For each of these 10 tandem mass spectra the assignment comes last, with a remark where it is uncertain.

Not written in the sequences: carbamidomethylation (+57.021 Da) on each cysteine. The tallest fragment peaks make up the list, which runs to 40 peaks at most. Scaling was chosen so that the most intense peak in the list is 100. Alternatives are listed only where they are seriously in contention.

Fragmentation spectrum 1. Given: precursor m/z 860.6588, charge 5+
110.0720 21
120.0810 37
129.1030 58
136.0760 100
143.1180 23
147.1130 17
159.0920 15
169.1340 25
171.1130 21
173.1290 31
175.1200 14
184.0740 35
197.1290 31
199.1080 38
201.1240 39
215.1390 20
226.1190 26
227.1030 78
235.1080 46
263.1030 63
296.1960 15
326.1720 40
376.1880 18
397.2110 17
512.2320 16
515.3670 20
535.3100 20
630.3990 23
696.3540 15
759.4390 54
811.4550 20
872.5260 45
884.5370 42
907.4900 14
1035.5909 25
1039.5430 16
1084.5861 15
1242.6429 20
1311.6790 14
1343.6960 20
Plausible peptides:
  ISPEVADALATNKPVVALESTIYTHGALGDDLYLEDIVRK as its M+2 isotope 45%
  ISPEVADALATN[+0.9840]KPVVALESTIYTHGALGDDLYLEDIVRK as its M+1 isotope 10%
The extra dalton could be deamidation or an isotope peak.
Neutral mass: 4298.258 Da (M+2 peak)
Labelled peaks (first sequence): 136.08 -> imm Y | 129.10 -> y1-H2O | 759.44 -> y6 | 872.53 -> y7 | 326.17 -> int PEV | 201.12 -> b2 | 173.13 -> a2 | 1035.59 -> y8 | 630.40 -> y5 | 110.07 -> imm H | 1242.64 -> b24²⁺ | 515.37 -> y4 | 397.21 -> int PEVA | 147.11 -> y1 | 1039.54 -> y18²⁺ | 296.20 -> int PVV | 907.49 -> y16²⁺

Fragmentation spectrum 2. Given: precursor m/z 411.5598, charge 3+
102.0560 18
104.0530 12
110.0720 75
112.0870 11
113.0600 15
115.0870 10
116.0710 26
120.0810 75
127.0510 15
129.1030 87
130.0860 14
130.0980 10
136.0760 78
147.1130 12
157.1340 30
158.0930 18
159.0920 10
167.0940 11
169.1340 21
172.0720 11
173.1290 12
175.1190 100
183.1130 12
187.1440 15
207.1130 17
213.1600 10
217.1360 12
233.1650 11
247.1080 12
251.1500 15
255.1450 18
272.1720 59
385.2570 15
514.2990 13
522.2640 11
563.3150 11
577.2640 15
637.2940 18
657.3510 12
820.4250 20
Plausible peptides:
  GNIKYE[+14.0157]EIPR 90%
Mass error: +1.2 ppm
Bond coverage: 7 of 9
Source protein: Fatty acid synthase subunit alpha (cel-1, V5IMT9)
Position in protein: 501-510
Neutral mass: 1231.658 Da
Order not shown by the fragments: G1-N2, I3-K4
Labelled peaks: 175.12 -> y1 | 136.08 -> imm Y | 272.17 -> y2 | 820.43 -> y6 | 255.15 -> y2-NH3 | 158.09 -> y1-NH3 | 102.06 -> imm E | 385.26 -> y3 | 514.30 -> y4 | 657.35 -> y5 | 172.07 -> b2 | 112.09 -> imm R-NH3

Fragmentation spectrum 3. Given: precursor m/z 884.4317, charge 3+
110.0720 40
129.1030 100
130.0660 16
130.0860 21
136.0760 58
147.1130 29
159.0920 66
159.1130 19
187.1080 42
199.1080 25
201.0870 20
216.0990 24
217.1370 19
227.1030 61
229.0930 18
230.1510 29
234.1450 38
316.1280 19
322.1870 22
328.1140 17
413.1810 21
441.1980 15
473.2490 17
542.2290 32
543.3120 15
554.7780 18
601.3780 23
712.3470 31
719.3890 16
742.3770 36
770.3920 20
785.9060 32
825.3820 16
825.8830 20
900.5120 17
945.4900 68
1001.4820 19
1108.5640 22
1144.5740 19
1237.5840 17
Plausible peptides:
  AETKLDETIPEWEYPEKEEVSK as its M+1 isotope 90%
Bond coverage: 10 of 21
Source protein: Sec14 cytosolic factor (NCU02263, Q7S5A2)
Position in protein: 82-103
Neutral mass: 2650.273 Da (M+1 peak)
Order not shown by the fragments: A1-E2, T3-L5, D6-I9, P10-E11, P15-E16, K17-V20
Labelled peaks: 129.10 -> y1-H2O | 945.49 -> y8 | 159.09 -> imm W | 136.08 -> imm Y | 234.15 -> y2 | 542.23 -> int PEWE | 712.35 -> y11²⁺ | 147.11 -> y1 | 1108.56 -> y9 | 413.18 -> int PEW | 130.09 -> y1-NH3 | 201.09 -> b2 | 825.88 -> y13²⁺ 13C | 554.78 -> y9²⁺ | 1237.58 -> y10 | 473.25 -> y8²⁺ | 825.38 -> y13²⁺ | 719.39 -> y6 | 543.31 -> b5

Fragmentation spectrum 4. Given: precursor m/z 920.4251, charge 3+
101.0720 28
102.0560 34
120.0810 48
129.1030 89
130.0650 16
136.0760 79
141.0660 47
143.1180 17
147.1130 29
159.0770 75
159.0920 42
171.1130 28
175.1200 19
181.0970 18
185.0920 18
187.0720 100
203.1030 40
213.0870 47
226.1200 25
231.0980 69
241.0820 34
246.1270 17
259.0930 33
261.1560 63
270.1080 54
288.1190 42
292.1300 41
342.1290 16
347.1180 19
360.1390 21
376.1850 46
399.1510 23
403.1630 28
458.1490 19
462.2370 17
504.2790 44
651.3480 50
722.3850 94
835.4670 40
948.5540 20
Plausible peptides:
  GETEEEYQWCLEQQLIAFKDNK as its M+1 isotope 70%
  GETEEEYQWCLEQ[+0.9840]QLIAFKDNK 5%
  GETEEEYQWCLEQQ[+0.9840]LIAFKDNK 5%
  GETEEEYQ[+0.9840]WCLEQQLIAFKDNK 5%
The extra dalton could be deamidation or an isotope peak.
Source protein: Adenosylhomocysteinase (cys-18, V5INR2)
Position in protein: 105-126
Neutral mass: 2758.253 Da (M+1 peak)
Labelled peaks (first sequence): 187.07 -> b2 | 722.39 -> y6 | 129.10 -> y1-H2O | 136.08 -> imm Y | 159.08 -> a2 | 231.10 -> int ET | 261.16 -> y2 | 270.11 -> b3-H2O | 651.35 -> y5 | 120.08 -> imm F | 213.09 -> int ET-H2O | 376.19 -> y3 | 504.28 -> y4 | 288.12 -> b3 | 159.09 -> imm W | 292.13 -> int YQ | 203.10 -> int ET-CO | 835.47 -> y7 | 102.06 -> imm E | 241.08 -> int EE-H2O | 259.09 -> int EE | 147.11 -> y1 | 101.07 -> imm Q | 403.16 -> int CLE | 399.15 -> b4-H2O | 360.14 -> int ETE | 948.55 -> y8 | 347.12 -> int WC | 462.24 -> int AFKD | 342.13 -> int ETE-H2O

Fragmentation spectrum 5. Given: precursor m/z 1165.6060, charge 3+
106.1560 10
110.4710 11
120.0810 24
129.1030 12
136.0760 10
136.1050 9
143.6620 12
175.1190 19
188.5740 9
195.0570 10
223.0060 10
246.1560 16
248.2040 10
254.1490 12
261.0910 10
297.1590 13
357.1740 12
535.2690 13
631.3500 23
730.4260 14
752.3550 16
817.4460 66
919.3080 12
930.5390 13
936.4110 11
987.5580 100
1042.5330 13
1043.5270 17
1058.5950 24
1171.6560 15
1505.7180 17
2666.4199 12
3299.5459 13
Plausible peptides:
  AAAALDRELMSTGAFSIDQLMELAGLSVSQAVAR as its M+2 isotope 90%
Bond coverage: 10 of 33
Source protein: NAD(P)H-hydrate epimerase (NCU08070, Q7SGL3)
Position in protein: 10-43
Neutral mass: 3493.796 Da (M+2 peak)
Order not shown by the fragments: A1-M10, S11-F15, S16-L23, S29-V32
Labelled peaks: 987.56 -> y10 | 817.45 -> y8 | 120.08 -> imm F | 1058.60 -> y11 | 631.35 -> y6 | 175.12 -> y1 | 1043.53 -> b10 13C | 1505.72 -> b15 | 246.16 -> y2 | 730.43 -> y7 | 930.54 -> y9 | 1042.53 -> b10 | 357.17 -> int IDQ | 261.09 -> int ME

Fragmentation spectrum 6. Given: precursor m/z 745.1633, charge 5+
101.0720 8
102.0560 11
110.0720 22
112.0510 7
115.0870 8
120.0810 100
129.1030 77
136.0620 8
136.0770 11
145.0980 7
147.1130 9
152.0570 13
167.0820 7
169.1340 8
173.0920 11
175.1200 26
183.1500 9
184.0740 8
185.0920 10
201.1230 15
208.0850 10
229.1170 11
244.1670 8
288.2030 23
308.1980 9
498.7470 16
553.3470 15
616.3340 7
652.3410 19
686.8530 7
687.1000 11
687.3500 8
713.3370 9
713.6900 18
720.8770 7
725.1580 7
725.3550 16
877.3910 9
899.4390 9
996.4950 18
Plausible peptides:
  TGSNHSS[+79.9663]EAVKPSGGSNSLKDALLPPLPSVGGHGTER as its M+1 isotope 10%
  TGSNHS[+79.9663]SEAVKPSGGSNSLKDALLPPLPSVGGHGTER as its M+1 isotope 10%
  TGS[+79.9663]NHSSEAVKPSGGSNSLKDALLPPLPSVGGHGTER as its M+1 isotope 10%
  TGSNHSSEAVKPSGGSNS[+79.9663]LKDALLPPLPSVGGHGTER as its M+1 isotope 5%
The peaks do not settle the modification site.
Neutral mass: 3720.780 Da (M+1 peak)
Labelled peaks (first sequence): 175.12 -> y1 | 110.07 -> imm H | 652.34 -> y13²⁺ | 996.50 -> y10 | 498.75 -> y10²⁺ | 102.06 -> imm E | 713.34 -> y7 | 899.44 -> y9

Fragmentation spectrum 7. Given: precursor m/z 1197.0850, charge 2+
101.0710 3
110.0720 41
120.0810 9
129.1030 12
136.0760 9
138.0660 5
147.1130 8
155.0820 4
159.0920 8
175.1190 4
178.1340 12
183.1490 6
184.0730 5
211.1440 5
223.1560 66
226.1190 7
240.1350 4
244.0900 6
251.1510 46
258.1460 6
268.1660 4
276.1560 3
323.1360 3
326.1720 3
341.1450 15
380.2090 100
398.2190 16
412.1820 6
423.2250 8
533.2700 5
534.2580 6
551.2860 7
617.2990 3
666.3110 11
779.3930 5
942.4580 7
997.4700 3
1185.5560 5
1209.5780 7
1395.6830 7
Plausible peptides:
  HIFPGADASTPLGWYIDQFEK as its M+1 isotope 99%
Bond coverage: 11 of 20
Source protein: sphingolipid C(9)-methyltransferase (NCU07859, Q7SBV0)
Position in protein: 390-410
Neutral mass: 2392.155 Da (M+1 peak)
Order not shown by the fragments: H1-I2, P4-T10, P11-L12, G13-W14
Labelled peaks: 380.21 -> b3-H2O | 223.16 -> a2 | 251.15 -> b2 | 110.07 -> imm H | 398.22 -> b3 | 341.15 -> int PGAD | 129.10 -> y1-H2O | 666.31 -> y5 | 136.08 -> imm Y | 120.08 -> imm F | 147.11 -> y1 | 423.23 -> y3 | 159.09 -> imm W | 551.29 -> y4 | 1395.68 -> y11 | 226.12 -> int PGA | 942.46 -> y7 | 534.26 -> y4-NH3 | 183.15 -> int PL-CO | 258.15 -> y2-H2O | 412.18 -> int PGADA | 211.14 -> int PL | 1185.56 -> y9 | 533.27 -> y4-H2O | 779.39 -> y6 | 268.17 -> int PLG | 155.08 -> int PG | 101.07 -> imm Q | 276.16 -> y2 | 997.47 -> b10

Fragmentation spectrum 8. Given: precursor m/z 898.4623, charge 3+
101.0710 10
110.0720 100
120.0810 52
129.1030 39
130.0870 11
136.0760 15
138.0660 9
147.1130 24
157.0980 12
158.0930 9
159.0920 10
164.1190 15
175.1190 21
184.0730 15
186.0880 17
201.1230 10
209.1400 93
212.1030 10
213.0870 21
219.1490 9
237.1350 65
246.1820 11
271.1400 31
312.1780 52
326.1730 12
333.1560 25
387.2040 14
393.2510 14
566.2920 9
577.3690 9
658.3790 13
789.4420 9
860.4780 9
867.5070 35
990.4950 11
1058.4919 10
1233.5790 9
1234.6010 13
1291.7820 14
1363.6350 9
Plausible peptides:
  HVSLEMVNNAVHSQGLDAPDLAFVK as its M+2 isotope 60%
  HVSLEMVN[+0.9840]NAVHSQGLDAPDLAFVK as its M+1 isotope 10%
  HVSLEMVNN[+0.9840]AVHSQGLDAPDLAFVK as its M+1 isotope 10%
The extra dalton could be deamidation or an isotope peak.
Source protein: Exportin-T (los1, Q7RWV9)
Position in protein: 58-82
Neutral mass: 2692.365 Da (M+2 peak)
Labelled peaks (first sequence): 110.07 -> imm H | 209.14 -> a2 | 237.14 -> b2 | 120.08 -> imm F | 129.10 -> y1-H2O | 147.11 -> y1 | 213.09 -> int PD | 186.09 -> int NA | 393.25 -> y3 | 326.17 -> int PDL | 130.09 -> y1-NH3 | 246.18 -> y2 | 101.07 -> imm Q | 201.12 -> int SL | 789.44 -> y7 | 577.37 -> y5 | 566.29 -> b5 | 860.48 -> y8 | 158.09 -> int NA-CO

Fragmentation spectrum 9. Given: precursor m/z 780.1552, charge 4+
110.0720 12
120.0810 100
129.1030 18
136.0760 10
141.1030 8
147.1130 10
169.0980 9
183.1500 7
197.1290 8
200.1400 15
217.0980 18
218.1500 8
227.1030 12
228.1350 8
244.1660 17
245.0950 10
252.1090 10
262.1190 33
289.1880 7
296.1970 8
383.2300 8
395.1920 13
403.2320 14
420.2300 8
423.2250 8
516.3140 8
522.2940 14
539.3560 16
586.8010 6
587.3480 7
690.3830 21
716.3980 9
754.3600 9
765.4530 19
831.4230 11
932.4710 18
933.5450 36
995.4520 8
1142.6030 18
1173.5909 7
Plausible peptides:
  FNLQNHLLGGASIDKHNDPLTDEALNAAK as its M+1 isotope 85%
Bond coverage: 12 of 28
Source protein: 3-isopropylmalate dehydrogenase (leu-1, P34738)
Position in protein: 39-67
Neutral mass: 3116.592 Da (M+1 peak)
Order not shown by the fragments: F1-N2, L3-H6, L7-D18, P19-L20
Labelled peaks: 120.08 -> imm F | 262.12 -> b2 | 129.10 -> y1-H2O | 932.47 -> y9 | 1142.60 -> y11 | 200.14 -> y2-H2O | 403.23 -> y4 | 110.07 -> imm H | 831.42 -> y8 | 147.11 -> y1 | 252.11 -> int NH | 245.10 -> b2-NH3 | 716.40 -> y7 | 754.36 -> b6 | 218.15 -> y2 | 228.14 -> int NL | 516.31 -> y5 | 587.35 -> y6 | 289.19 -> y3 | 1173.59 -> y23-NH3²⁺

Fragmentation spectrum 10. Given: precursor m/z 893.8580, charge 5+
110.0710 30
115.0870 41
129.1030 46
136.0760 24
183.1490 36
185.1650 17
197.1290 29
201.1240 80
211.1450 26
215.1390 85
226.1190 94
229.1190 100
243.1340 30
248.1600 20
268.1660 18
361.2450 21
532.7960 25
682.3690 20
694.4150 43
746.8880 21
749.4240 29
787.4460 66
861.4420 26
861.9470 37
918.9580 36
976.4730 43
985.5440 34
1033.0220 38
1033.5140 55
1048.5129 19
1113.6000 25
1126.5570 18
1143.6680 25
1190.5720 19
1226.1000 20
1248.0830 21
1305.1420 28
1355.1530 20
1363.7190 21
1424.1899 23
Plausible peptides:
  ELLDKLPQGTPQPTVHTIDESVLDDTQELADRYEQTLVR as its M+2 isotope 80%
  ELLDKLPQGTPQ[+0.9840]PTVHTIDESVLDDTQELADRYEQTLVR as its M+1 isotope 5%
The extra dalton could be deamidation or an isotope peak.
Source protein: 6-phosphogluconolactonase (ppm-1, Q7RYP0)
Position in protein: 96-134
Neutral mass: 4464.254 Da (M+2 peak)
Labelled peaks (first sequence): 215.14 -> a2 | 694.42 -> b6-H2O | 976.47 -> y16²⁺ | 1033.02 -> y17²⁺ | 861.95 -> y14²⁺ 13C | 918.96 -> y15²⁺ | 110.07 -> imm H | 243.13 -> b2 | 861.44 -> y14²⁺ | 532.80 -> y8²⁺ | 136.08 -> imm Y | 746.89 -> y12²⁺ | 1363.72 -> y11 | 1248.08 -> y21²⁺ | 682.37 -> y11²⁺ | 1355.15 -> y23²⁺ | 1190.57 -> y20²⁺ | 1048.51 -> y27³⁺

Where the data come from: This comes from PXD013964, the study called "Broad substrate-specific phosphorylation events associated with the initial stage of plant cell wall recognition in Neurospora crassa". The sample derives from Neurospora crassa. The peptides result from digestion with trypsin. Instrument | Q Exactive.